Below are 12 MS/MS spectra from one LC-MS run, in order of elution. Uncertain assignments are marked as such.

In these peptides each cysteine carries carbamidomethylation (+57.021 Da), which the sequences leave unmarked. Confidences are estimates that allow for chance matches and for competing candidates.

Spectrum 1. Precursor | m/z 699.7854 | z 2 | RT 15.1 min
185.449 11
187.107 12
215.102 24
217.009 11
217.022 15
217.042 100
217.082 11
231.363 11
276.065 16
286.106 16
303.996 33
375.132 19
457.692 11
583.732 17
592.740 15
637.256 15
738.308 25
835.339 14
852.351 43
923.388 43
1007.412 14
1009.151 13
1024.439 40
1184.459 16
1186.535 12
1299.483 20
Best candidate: VDCNTCTCRGR
Estimated probability: 60%
Observed mass: 1397.556 Da
Annotated peaks: {"1024.439": "y_8", "1184.459": "y_9", "592.740": "y_9^2+", "1299.483": "y_10", "215.102": "b_2", "375.132": "b_3", "1007.412": "y_8-NH3", "583.732": "y_9-H2O^2+", "187.107": "a_2"}

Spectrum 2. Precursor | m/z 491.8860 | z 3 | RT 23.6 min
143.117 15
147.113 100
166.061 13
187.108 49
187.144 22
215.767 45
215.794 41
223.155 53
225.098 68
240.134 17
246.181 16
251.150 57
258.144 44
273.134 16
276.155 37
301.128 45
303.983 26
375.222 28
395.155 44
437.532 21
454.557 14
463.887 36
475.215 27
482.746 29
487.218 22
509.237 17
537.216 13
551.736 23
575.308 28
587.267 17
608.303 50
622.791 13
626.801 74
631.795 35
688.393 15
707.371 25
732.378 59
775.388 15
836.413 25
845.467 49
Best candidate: unknown
Observed mass: 1472.636 Da

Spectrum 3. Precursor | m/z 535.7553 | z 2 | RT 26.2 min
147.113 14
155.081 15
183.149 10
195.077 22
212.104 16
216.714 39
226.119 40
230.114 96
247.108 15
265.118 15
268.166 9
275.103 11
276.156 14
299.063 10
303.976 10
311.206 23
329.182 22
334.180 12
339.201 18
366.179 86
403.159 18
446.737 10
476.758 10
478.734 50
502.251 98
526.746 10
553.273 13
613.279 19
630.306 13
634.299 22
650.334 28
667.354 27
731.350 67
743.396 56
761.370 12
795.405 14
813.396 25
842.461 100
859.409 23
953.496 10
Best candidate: EYQLSDSTK
Estimated probability: 60%
Observed mass: 1069.496 Da
Annotated peaks: {"147.113": "y_1", "650.334": "y_6", "761.370": "y_7-NH3", "275.103": "b_2-H2O", "403.159": "b_3-H2O", "265.118": "a_2", "526.746": "parent-H2O^2+"}
Apparently also in the isolation window: TQVLQPEEK, charge 2, m/z 536.29; its peaks: b_2 230.114, y_2 276.156, b_3 329.182, y_4 502.251, y_5 630.306, y_6 743.396, y_7 842.461

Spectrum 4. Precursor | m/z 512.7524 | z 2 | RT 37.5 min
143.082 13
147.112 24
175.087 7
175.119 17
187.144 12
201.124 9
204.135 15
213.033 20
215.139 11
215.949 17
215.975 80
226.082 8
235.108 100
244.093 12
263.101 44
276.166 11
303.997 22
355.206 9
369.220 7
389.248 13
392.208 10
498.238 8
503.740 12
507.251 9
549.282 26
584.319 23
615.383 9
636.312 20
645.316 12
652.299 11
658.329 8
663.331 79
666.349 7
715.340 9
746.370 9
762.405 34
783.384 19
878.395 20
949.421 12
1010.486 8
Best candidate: DFVGVDSTGK
Estimated probability: 65%
Observed mass: 1023.490 Da
Annotated peaks: {"147.112": "y_1", "204.135": "y_2", "392.208": "y_4", "663.331": "y_7", "762.405": "y_8", "263.101": "b_2", "878.395": "b_9", "645.316": "y_7-H2O", "235.108": "a_2", "503.740": "parent-H2O^2+"}
Apparently also in the isolation window: ENFSCLTR, charge 2, m/z 513.74; its peaks: y_1 175.119, b_2 244.093, y_2 276.166, y_3 389.248, y_4 549.282, y_5 636.312, y_6 783.384

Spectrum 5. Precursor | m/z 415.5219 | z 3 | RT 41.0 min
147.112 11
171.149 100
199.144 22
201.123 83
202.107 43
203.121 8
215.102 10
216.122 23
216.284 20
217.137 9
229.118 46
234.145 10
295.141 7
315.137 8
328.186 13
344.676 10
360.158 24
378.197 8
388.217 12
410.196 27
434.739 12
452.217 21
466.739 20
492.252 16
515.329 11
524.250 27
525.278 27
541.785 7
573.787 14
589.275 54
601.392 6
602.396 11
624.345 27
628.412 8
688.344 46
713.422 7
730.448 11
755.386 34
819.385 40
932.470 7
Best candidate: unidentified
Observed mass: 1243.544 Da
Seems to contain ions of: VVDLMVHM(ox)ASK, charge 3, m/z 415.88; its peaks: y_1 147.112, b_2 199.144, y_2 234.145, y_4 452.217, y_5 589.275, y_6 688.344, y_7 819.385, y_8 932.470

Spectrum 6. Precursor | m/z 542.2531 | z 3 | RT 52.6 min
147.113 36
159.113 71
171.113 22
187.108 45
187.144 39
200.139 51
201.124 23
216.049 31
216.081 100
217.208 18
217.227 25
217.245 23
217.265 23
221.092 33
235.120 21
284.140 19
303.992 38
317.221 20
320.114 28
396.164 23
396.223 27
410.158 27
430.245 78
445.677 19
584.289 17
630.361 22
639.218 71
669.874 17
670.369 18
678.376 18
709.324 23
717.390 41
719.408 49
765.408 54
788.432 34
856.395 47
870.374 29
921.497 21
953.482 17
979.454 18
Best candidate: no peptide assigned
Observed mass: 1623.737 Da

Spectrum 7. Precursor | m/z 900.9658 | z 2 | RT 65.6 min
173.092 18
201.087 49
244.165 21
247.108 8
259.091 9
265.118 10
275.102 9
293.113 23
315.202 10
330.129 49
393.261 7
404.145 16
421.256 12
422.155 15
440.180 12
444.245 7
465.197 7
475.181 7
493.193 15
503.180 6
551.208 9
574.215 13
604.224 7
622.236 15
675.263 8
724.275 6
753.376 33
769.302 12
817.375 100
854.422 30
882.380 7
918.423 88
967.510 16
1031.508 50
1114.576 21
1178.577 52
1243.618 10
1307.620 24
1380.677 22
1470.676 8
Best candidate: unassigned
Observed mass: 1799.917 Da
Seems to contain ions of: AEEYEFLTPM(ox)EEAPK, charge 2, m/z 900.41; its peaks: b_2 201.087, y_2 244.165, y_3 315.202, b_3 330.129, y_4 444.245, b_4 493.193, b_5 622.236, b_6 769.302, y_7 817.375, y_8 918.423, y_9 1031.508, y_10 1178.577, y_11 1307.620, y_12 1470.676

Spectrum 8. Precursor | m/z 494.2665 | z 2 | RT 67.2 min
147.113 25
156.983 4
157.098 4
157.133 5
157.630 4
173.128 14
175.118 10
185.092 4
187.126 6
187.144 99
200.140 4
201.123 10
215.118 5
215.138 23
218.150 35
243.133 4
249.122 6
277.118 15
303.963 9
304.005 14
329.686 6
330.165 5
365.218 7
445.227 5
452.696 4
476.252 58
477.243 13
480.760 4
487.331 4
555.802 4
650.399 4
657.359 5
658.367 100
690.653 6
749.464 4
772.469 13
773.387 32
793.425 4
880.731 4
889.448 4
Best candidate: no confident match
Observed mass: 986.518 Da

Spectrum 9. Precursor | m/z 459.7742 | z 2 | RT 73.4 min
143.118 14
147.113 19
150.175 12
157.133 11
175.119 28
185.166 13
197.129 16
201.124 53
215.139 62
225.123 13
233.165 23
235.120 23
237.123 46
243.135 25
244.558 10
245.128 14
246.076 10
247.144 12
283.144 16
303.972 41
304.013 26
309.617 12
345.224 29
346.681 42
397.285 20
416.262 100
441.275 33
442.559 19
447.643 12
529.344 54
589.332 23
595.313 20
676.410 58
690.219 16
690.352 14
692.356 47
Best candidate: ELFLAAVR
Estimated probability: 85%
Monoisotopic mass: 917.5335 Da; Observed mass: 917.534 Da
Annotated peaks: {"175.119": "y_1", "345.224": "y_3", "416.262": "y_4", "529.344": "y_5", "676.410": "y_6", "243.135": "b_2", "225.123": "b_2-H2O", "215.139": "a_2"}

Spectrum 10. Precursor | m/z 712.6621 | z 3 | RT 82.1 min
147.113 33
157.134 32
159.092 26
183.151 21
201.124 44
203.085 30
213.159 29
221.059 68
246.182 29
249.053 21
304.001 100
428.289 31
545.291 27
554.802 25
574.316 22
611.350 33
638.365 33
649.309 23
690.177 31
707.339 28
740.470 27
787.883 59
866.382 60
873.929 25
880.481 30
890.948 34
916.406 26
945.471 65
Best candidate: unidentified
Observed mass: 2134.964 Da

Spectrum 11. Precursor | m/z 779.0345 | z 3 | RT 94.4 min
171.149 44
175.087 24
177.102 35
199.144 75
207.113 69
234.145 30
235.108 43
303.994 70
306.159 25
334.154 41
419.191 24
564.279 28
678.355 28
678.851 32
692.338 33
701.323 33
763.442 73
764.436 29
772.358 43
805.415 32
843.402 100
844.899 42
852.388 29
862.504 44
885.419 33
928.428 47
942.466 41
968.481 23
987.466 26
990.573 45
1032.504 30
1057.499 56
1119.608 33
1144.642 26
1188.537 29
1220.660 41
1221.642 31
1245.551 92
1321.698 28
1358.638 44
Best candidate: no reliable match
Observed mass: 2334.082 Da
Seems to contain ions of: VVIGMDVAASEFYR, charge 2, m/z 778.89; its peaks: b_2 199.144, y_5 701.323, y_6 772.358, y_7 843.402, y_8 942.466, y_9 1057.499, y_10 1188.537, y_11 1245.551, y_12 1358.638

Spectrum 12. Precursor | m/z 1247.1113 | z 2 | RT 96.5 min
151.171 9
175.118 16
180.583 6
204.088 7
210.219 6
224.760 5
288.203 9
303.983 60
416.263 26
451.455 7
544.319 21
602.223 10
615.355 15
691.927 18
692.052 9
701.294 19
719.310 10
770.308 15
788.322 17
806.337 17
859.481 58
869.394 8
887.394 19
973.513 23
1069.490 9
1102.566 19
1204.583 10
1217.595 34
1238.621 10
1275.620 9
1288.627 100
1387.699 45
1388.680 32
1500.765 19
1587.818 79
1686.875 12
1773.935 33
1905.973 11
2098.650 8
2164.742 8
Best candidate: unassigned
Observed mass: 2492.208 Da

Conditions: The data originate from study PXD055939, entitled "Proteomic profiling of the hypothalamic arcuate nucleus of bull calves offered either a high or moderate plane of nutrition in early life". Sample organism: Bos taurus. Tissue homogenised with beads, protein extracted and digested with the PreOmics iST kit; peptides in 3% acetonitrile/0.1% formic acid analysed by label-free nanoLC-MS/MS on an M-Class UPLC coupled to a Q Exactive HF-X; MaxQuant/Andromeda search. The sample: material: hypothalamic arcuate nucleus. Proteins were digested with trypsin. Fragmentation | HCD.